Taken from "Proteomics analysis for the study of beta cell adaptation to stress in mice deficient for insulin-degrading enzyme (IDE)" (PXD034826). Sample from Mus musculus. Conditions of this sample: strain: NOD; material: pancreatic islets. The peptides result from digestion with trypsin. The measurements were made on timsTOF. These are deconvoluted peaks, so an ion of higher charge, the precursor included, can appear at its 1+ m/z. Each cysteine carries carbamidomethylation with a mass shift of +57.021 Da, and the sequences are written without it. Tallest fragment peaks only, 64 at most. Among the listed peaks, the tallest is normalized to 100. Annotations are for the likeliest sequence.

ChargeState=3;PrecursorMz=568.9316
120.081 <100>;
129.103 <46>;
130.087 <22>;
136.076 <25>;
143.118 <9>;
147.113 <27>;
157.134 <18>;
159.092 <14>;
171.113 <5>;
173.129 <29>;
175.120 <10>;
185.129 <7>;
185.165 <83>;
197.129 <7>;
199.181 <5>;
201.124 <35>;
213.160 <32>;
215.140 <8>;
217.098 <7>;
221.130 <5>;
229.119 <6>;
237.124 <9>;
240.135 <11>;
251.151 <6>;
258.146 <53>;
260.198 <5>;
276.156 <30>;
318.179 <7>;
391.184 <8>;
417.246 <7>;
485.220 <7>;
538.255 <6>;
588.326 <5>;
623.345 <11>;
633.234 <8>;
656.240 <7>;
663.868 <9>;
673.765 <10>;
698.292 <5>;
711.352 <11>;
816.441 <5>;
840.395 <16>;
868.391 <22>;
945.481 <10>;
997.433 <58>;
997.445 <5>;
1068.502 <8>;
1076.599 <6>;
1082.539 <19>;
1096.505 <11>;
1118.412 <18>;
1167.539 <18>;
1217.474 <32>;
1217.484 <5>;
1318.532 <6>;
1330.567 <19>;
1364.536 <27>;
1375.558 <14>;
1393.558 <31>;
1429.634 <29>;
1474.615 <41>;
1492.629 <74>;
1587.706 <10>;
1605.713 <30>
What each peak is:
147.113	y1
276.156	y2
391.184	y3
538.255	y4
1393.558	y12
1492.629	y13
1605.713	y14
213.160	b2
997.433	b9
1096.505	b10
1167.539	b11
1429.634	b13
129.103	y1-H2O
130.087	y1-NH3
258.146	y2-H2O
1318.532	y11-H2O
1375.558	y12-H2O
1474.615	y13-H2O
1587.706	y14-H2O
185.165	a2
1068.502	a10
143.118	int. VA-CO
171.113	int. VA
120.081	imm(F)
Peptide: VLVGANFEEVAFDEK plus a calcium ion in place of two protons (+37.947 Da), site not determined (prob. 90%)
From protein: Protein disulfide-isomerase (P4hb, P09103)
Observed mass: 1703.773 Da